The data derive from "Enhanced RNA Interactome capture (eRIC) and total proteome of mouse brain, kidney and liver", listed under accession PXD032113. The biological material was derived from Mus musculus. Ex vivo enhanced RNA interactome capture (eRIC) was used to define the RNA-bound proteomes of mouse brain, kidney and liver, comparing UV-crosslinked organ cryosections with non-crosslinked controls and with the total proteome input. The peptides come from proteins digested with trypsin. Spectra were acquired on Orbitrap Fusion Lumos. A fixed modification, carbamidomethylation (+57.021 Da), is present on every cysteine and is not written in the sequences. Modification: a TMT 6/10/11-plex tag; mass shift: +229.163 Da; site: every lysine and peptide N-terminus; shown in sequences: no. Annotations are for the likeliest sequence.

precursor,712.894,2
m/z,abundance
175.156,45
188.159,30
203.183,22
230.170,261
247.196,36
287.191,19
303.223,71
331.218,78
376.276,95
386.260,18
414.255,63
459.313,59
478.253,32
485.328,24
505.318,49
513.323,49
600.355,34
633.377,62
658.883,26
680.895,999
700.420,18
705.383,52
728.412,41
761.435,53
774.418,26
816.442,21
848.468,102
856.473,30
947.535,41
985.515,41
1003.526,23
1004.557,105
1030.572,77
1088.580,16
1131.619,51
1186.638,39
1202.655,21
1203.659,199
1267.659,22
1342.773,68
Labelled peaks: 230.17 is whole tag | 303.22 is a1 | 331.22 is b1 | 376.28 is y1 | 414.26 is b2-CH4SO | 478.25 is b2 | 505.32 is y2 | 513.32 is b3-CH4SO | 600.36 is b4-CH4SO | 633.38 is y3 | 680.90 is precursor-CH4SO 2+ | 728.41 is b5-CH4SO | 761.44 is y4 | 848.47 is y5 | 856.47 is b6-CH4SO | 947.54 is y6 | 985.52 is b7-CH4SO | 1030.57 is y7-CH4SO
Leading candidate: TM(+15.99)VSQQEK
Probability: 99%
Elemental formula: C54[13C]8H107N13[15N]2O20S
Matched intensity: 70%
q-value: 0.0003
Protein: ATP-binding cassette sub-family D member 3 (Abcd3, P55096)
Residues: 409-416
Organism: Mus musculus
Observed mass: 1423.773 Da
Order not fixed by the main ion series: none